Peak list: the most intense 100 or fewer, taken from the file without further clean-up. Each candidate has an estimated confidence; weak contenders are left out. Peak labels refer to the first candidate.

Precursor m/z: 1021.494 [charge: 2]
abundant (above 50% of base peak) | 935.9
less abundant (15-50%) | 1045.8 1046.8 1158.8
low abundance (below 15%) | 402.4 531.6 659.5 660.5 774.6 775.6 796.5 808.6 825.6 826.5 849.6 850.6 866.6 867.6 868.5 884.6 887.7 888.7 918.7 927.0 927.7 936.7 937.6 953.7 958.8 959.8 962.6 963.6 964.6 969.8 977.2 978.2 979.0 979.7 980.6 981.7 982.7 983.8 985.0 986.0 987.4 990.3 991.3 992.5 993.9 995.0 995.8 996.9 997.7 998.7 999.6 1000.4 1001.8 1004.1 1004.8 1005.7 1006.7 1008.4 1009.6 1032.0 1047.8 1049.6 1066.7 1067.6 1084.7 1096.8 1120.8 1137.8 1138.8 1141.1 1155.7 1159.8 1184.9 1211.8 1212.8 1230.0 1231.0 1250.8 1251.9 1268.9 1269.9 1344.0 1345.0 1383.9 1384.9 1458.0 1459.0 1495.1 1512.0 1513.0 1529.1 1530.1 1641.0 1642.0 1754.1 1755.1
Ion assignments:
402.4  y4
531.6  y5
659.5  y7
774.6  y8
887.7  y9
958.8  y10
1045.8  y11
1158.8  y12
1230.0  y13
1344.0  y14
1458.0  y15
1529.1  y16
935.9  y19^2
884.6  b9
997.7  b10
1084.7  b11
1155.7  b12
1268.9  b13
1383.9  b14
1754.1  b18
1211.8  y13-H2O
796.5  b8-NH3
866.6  b9-H2O
867.6  b9-NH3
979.7  b10-H2O
980.6  b10-NH3
1066.7  b11-H2O
1067.6  b11-NH3
1137.8  b12-H2O
1250.8  b13-H2O
1251.9  b13-NH3
660.5  y7+i
775.6  y8+i
868.5  b9-NH3+i
888.7  y9+i
959.8  y10+i
981.7  b10-NH3+i
998.7  b10+i
1046.8  y11+i
1159.8  y12+i
1231.0  y13+i
1269.9  b13+i
1345.0  y14+i
1384.9  b14+i
1459.0  y15+i
1530.1  y16+i
Proposed sequence: ATPDEANNAISALDGAELGGR [0.99]
PTMs: none
Calculated mass: 2040.9712 Da
Backbone bonds with an ion: 14 of 20
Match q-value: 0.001
From protein: RRM domain-containing protein (SELMODRAFT_15428, D8QNN8)
Organism: Selaginella moellendorffii
Neutral mass: 2040.973 Da
Specificity: one end was not made by the enzyme
Order taken from the database: A1-T2, P3-E5, G15-A16, G19-R21

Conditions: Sample species: Selaginella moellendorffii. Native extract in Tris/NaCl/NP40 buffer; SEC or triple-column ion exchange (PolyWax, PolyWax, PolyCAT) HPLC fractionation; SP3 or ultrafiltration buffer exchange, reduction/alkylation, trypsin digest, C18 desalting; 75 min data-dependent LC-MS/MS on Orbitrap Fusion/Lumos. Experimental condition: run type: fraction series; material: green tissue; extract: native protein extract, size exclusion chromatography; fraction: SEC fraction 26. Proteins were subjected to digestion with trypsin. MS instrument: Orbitrap Fusion Lumos. Fragment masses are of low resolution, good to about 0.5 m/z.